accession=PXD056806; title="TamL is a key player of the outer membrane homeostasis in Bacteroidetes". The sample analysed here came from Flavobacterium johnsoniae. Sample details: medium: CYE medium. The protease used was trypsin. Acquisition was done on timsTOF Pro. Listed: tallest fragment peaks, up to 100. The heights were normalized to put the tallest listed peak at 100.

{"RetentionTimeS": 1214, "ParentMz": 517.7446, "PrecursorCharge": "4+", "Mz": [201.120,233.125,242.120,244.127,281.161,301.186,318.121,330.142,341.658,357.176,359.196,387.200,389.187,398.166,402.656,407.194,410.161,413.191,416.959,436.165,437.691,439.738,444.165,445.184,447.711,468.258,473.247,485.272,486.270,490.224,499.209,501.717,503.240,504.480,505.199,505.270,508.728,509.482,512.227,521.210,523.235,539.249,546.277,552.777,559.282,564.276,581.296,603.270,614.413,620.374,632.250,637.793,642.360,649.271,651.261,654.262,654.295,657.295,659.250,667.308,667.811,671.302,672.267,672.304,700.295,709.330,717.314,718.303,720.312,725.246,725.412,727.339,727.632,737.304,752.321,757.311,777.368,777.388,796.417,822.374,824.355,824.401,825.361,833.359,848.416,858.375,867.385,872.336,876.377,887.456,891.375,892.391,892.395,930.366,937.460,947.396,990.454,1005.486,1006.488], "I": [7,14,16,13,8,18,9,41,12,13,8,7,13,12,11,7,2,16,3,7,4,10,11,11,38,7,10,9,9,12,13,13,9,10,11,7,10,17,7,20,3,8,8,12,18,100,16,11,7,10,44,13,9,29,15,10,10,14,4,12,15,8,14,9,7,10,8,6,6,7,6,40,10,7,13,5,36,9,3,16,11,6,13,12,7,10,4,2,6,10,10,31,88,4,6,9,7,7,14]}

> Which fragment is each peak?
521.21 = y4, 649.27 = y5 +Q, 777.37 = y6 +K, 389.19 = y6++, 892.40 = y7 +D, 1005.49 = y8 +I, 503.24 = y8++, 552.78 = y9++ +V, 581.30 = y10++ +G, 667.31 = y12++ +GD, 867.39 = b16++, 318.12 = y2-NH3, 632.25 = y5-NH3, 437.69 = y7-H2O++, 824.36 = y15-NH3++, 387.20 = b3-NH3, 603.27 = b5-NH3, 717.31 = b6-H2O, 718.30 = b6-NH3, 445.18 = b8-H2O++, 523.24 = b10-H2O++, 637.79 = b12-NH3++, 485.27 = int. IDKQ, 667.81 = y12++ iso1

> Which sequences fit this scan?
QFKDTDGDGVIDKQDAC[+57.0215]R, fairly confident

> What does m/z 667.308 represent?
Ion y12++ is the peak at m/z 667.308: the last 12 residues (GDGVIDKQDACR), charge 2+.